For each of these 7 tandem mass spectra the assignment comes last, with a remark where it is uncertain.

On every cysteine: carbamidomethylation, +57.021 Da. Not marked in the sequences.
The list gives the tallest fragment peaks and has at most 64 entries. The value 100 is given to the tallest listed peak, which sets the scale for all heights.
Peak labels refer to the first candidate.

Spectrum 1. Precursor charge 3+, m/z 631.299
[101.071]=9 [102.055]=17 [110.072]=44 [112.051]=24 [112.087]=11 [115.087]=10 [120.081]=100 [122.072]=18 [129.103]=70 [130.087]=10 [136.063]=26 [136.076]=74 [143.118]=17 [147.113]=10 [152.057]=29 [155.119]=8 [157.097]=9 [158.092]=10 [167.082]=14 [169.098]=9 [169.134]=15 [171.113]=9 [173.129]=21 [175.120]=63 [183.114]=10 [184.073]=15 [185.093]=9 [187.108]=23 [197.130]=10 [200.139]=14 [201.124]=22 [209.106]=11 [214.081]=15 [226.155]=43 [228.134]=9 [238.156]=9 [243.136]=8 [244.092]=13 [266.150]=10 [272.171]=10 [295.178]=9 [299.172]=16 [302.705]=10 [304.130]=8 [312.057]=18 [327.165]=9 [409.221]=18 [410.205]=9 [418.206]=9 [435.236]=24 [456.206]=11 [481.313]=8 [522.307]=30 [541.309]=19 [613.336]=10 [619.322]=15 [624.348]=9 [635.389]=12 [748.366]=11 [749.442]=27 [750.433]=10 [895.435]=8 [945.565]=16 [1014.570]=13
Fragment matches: 175.120 (y1 +R) | 409.221 (y3 +SF) | 522.307 (y4 +L) | 635.389 (y5 +I) | 749.442 (y6 +N) | 945.565 (y8 +PV) | 312.057 (b3 +SGS[Phospho]) | 158.092 (y1-NH3) | 1014.570 (y9-H3PO4) | 214.081 (b3-H3PO4) | 327.165 (b4-H3PO4) | 456.206 (b5-H3PO4) | 102.055 (immonium E) | 112.087 (immonium R-NH3) | 120.081 (immonium F)
Sequence: SGS[Phospho]LEPKS[Phospho]PVNILSFR isolated at M+1
Posterior probability: 0.70
Other possibilities: S[Phospho]GSLEPKS[Phospho]PVNILSFR isolated at M+1 [0.30]

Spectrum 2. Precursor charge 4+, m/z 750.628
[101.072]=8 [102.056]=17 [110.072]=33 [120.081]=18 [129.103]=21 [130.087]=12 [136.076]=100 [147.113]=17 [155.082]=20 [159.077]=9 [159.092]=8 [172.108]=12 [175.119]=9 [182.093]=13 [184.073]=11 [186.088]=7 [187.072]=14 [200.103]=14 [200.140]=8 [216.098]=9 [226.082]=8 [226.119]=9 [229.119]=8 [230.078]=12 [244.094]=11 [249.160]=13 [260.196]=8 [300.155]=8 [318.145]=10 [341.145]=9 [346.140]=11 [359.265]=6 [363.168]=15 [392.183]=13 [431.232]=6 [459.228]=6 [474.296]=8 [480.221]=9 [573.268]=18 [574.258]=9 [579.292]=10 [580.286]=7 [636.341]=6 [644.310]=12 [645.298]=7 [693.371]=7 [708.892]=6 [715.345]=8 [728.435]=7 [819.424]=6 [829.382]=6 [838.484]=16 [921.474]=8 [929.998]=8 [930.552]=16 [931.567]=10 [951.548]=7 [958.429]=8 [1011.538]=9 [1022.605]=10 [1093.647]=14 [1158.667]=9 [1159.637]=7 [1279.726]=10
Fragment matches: 147.113 (y1 +K) | 260.196 (y2 +I) | 359.265 (y3 +V) | 474.296 (y4 +D) | 838.484 (y8) | 951.548 (y9 +L) | 1022.605 (y10 +A) | 1093.647 (y11 +A) | 1279.726 (y12 +W) | 708.892 (y13++ +H) | 929.998 (y18++) | 1011.538 (y19++ +Y) | 200.103 (b2 +QA) | 363.168 (b3 +Y) | 129.103 (y1-H2O) | 130.087 (y1-NH3) | 921.474 (y18-NH3++) | 182.093 (b2-H2O) | 346.140 (b3-NH3) | 459.228 (b4-NH3) | 573.268 (b5-H2O) | 574.258 (b5-NH3) | 644.310 (b6-H2O) | 645.298 (b6-NH3) | 715.345 (b7-H2O) | 829.382 (b8-H2O) | 958.429 (b9-H2O) | 101.072 (a1) | 172.108 (a2) | 159.077 (TG internal) | 186.088 (AN internal) | 187.072 (DA internal) | 216.098 (NT internal) | 226.082 (NE-H2O internal) | 229.119 (LD internal) | 244.094 (NE internal) | 300.155 (LDA internal) | 392.183 (YLD internal) | 102.056 (immonium E) | 110.072 (immonium H) | 136.076 (immonium Y) | 159.092 (immonium W)
Sequence: QAYLDAANEYGNTGLHWAALGGHLDVIK isolated at M+2
Posterior probability: 0.99
Other possibilities: none
Intensity explained: 72%

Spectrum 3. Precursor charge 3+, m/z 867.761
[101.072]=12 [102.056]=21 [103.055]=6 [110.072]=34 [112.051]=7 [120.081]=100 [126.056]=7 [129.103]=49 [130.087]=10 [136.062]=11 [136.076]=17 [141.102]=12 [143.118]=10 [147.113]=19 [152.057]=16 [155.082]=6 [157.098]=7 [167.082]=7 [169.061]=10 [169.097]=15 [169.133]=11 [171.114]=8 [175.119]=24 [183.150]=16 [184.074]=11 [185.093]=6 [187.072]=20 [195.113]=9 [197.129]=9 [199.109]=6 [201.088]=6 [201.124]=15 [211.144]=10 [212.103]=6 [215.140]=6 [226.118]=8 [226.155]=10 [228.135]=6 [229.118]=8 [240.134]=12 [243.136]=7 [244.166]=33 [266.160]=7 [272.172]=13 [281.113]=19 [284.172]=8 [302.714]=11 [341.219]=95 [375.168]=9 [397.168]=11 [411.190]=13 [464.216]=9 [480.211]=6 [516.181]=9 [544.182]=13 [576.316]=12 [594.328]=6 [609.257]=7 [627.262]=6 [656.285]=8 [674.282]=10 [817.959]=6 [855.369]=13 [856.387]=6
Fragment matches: 147.113 (y1 +K) | 244.166 (y2 +P) | 341.219 (y3 +P) | 171.114 (y3++) | 226.118 (b2 +QP) | 674.282 (b6) | 129.103 (y1-H2O) | 130.087 (y1-NH3) | 226.155 (y2-H2O) | 544.182 (b5-NH3) | 576.316 (b6-H3PO4) | 656.285 (b6-H2O) | 101.072 (a1) | 411.190 (PPTD internal) | 627.262 (PPTDSE internal) | 102.056 (immonium E) | 120.081 (immonium F)
Sequence: QPS[Phospho]PALPPTDSELDLGNSLFVPPK isolated at M+2
Posterior probability: 0.55
Other possibilities: none

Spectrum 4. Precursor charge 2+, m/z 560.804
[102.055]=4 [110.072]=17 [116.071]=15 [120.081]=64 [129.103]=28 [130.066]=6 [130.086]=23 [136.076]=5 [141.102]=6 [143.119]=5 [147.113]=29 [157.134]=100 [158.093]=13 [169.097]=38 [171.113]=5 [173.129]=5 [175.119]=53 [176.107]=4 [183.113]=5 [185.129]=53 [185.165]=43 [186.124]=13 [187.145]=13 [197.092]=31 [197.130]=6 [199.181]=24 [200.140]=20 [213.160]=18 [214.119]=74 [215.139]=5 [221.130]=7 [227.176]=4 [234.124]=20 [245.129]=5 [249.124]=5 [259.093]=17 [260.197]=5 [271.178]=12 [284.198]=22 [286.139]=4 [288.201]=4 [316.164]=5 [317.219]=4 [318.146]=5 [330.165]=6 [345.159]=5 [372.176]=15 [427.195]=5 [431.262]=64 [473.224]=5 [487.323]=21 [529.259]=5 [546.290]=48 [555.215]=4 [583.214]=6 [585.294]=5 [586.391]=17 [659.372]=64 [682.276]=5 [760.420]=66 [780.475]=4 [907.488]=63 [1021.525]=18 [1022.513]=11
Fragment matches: 175.119 (y1 +R) | 288.201 (y2 +I) | 431.262 (y3 +E[Methyl]) | 546.290 (y4 +D) | 659.372 (y5 +I) | 760.420 (y6 +T) | 907.488 (y7 +F) | 1021.525 (y8 +N) | 214.119 (b2 +VN) | 158.093 (y1-NH3) | 271.178 (y2-NH3) | 529.259 (y4-NH3) | 197.092 (b2-NH3) | 186.124 (a2) | 187.145 (TI-CO internal) | 197.130 (TI-H2O internal) | 215.139 (TI internal) | 221.130 (FT-CO internal) | 249.124 (FT internal) | 259.093 (DE[Methyl] internal) | 330.165 (TID internal) | 372.176 (IDE[Methyl] internal) | 473.224 (TIDE[Methyl] internal) | 120.081 (immonium F)
Sequence: VNFTIDE[Methyl]IR
Posterior probability: 0.90
Other possibilities: none
Intensity explained: 52%

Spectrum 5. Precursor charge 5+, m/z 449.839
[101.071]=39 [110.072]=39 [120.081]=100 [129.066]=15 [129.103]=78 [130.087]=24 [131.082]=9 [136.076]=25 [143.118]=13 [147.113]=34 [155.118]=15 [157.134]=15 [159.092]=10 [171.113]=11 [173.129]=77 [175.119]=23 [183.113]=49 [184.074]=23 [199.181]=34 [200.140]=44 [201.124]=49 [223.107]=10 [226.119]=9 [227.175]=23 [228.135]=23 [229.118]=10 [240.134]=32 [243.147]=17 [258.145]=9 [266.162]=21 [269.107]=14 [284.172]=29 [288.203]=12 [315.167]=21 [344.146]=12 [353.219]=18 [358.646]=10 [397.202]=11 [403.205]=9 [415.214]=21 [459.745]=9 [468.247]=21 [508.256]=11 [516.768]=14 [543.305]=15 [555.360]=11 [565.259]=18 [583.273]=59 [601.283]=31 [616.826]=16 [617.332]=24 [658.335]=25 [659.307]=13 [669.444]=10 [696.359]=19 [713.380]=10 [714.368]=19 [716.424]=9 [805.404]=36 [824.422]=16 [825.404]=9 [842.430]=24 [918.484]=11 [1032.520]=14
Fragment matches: 147.113 (y1 +K) | 284.172 (y2 +H) | 415.214 (y3 +M) | 543.305 (y4 +K) | 658.335 (y5 +D) | 805.404 (y6 +F) | 403.205 (y6++) | 918.484 (y7 +L) | 459.745 (y7++) | 516.768 (y8++ +N) | 616.826 (y10++ +SL) | 258.145 (b2 +EK) | 601.283 (b5 +IDD) | 714.368 (b6 +L) | 842.430 (b7 +Q) | 129.103 (y1-H2O) | 130.087 (y1-NH3) | 266.162 (y2-H2O) | 397.202 (y3-H2O) | 508.256 (y8-NH3++) | 240.134 (b2-H2O) | 353.219 (b3-H2O) | 583.273 (b5-H2O) | 696.359 (b6-H2O) | 824.422 (b7-H2O) | 825.404 (b7-NH3) | 143.118 (VA-CO internal) | 171.113 (VA internal) | 173.129 (SL-CO internal) | 183.113 (SL-H2O internal) | 200.140 (QV-CO internal) | 201.124 (SL internal) | 228.135 (QV internal) | 229.118 (ID internal) | 269.107 (MH internal) | 315.167 (SLN internal) | 344.146 (IDD internal) | 101.071 (immonium Q) | 110.072 (immonium H) | 120.081 (immonium F) | 617.332 (y10++ isotope)
Sequence: EKIDDLQVASLNLFDKMHK isolated at M+1
Posterior probability: 0.99
Other possibilities: none
Intensity explained: 76%

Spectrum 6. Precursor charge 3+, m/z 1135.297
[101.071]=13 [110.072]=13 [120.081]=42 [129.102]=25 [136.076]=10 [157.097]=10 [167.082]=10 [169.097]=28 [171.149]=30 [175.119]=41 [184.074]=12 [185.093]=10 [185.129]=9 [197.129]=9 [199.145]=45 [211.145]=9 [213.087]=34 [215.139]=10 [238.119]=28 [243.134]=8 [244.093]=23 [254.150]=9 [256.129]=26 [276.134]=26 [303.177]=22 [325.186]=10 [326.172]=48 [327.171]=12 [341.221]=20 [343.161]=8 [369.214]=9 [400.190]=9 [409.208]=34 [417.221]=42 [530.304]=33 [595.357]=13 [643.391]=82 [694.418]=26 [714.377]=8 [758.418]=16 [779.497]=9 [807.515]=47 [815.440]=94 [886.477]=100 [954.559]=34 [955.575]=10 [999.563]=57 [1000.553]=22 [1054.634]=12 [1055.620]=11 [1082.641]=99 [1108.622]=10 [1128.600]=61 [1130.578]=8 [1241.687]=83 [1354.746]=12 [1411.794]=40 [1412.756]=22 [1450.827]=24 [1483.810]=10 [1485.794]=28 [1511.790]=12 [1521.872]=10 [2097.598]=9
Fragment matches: 175.119 (y1 +R) | 303.177 (y2 +Q) | 417.221 (y3 +N) | 530.304 (y4 +L) | 643.391 (y5 +I) | 758.418 (y6 +D) | 815.440 (y7 +G) | 886.477 (y8 +A) | 999.563 (y9 +I) | 1128.600 (y10 +E) | 1241.687 (y11 +I) | 1411.794 (y13 +GI) | 595.357 (b5) | 694.418 (b6 +V) | 807.515 (b7 +I) | 1082.641 (b9 +FQ) | 1450.827 (b13) | 1521.872 (b14 +A) | 400.190 (y3-NH3) | 129.102 (GV-CO internal) | 157.097 (GV internal) | 167.082 (PS-H2O internal) | 185.093 (PS internal) | 185.129 (AI internal) | 197.129 (VP internal) | 215.139 (IE-CO internal) | 238.119 (PSA-H2O internal) | 243.134 (IE internal) | 244.093 (DQ internal) | 256.129 (PSA internal) | 276.134 (FQ internal) | 326.172 (VPE internal) | 341.221 (ILN internal) | 343.161 (VDQ internal) | 369.214 (PSAI internal) | 101.071 (immonium Q) | 120.081 (immonium F)
Sequence: IRVPEVIFQPSAIAGVDQAGIIEIAGDILNQR isolated at M+1
Posterior probability: 0.95
Other possibilities: none
Intensity explained: 73%

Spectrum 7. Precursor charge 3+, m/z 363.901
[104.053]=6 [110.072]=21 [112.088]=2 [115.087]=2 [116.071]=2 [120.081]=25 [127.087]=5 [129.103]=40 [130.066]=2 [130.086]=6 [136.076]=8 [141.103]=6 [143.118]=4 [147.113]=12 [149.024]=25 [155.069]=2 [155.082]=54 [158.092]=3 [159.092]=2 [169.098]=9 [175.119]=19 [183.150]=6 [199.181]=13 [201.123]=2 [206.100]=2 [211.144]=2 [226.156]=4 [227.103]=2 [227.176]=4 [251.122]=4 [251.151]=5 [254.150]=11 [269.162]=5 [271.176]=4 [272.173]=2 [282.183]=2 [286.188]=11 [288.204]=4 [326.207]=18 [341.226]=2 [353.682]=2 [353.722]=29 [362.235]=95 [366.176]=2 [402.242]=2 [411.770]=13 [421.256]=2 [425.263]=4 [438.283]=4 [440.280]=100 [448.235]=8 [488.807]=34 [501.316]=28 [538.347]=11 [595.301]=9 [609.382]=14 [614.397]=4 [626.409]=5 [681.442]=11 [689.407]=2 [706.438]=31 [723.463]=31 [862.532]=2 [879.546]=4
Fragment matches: 175.119 (y1 +R) | 272.173 (y2 +P) | 626.409 (y5 +ALR[Methyl]) | 723.463 (y6 +P) | 362.235 (y6++) | 411.770 (y7++ +V) | 879.546 (y8 +G) | 440.280 (y8++) | 488.807 (y9++ +P) | 326.207 (y9+++) | 211.144 (b2 +LP) | 158.092 (y1-NH3) | 425.263 (y3-NH3) | 538.347 (y4-NH3) | 609.382 (y5-NH3) | 706.438 (y6-NH3) | 353.722 (y6-NH3++) | 862.532 (y8-NH3) | 183.150 (a2) | 127.087 (PG-CO internal) | 141.103 (PA-CO internal) | 155.082 (PG internal) | 169.098 (PA internal) | 254.150 (PGV internal) | 282.183 (PAL internal) | 112.088 (immonium R-NH3)
Sequence: LPGVPALR[Methyl]PR
Posterior probability: 0.35
Other possibilities: LPGVPALRPR[Methyl] [0.15]

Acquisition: organism=Neurospora crassa. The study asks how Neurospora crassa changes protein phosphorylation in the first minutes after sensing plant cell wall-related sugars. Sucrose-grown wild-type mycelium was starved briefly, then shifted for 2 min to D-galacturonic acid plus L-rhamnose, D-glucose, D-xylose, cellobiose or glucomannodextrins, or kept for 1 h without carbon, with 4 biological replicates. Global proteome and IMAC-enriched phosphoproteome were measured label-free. Protein digestion was performed with trypsin. Analysis was carried out on Q Exactive.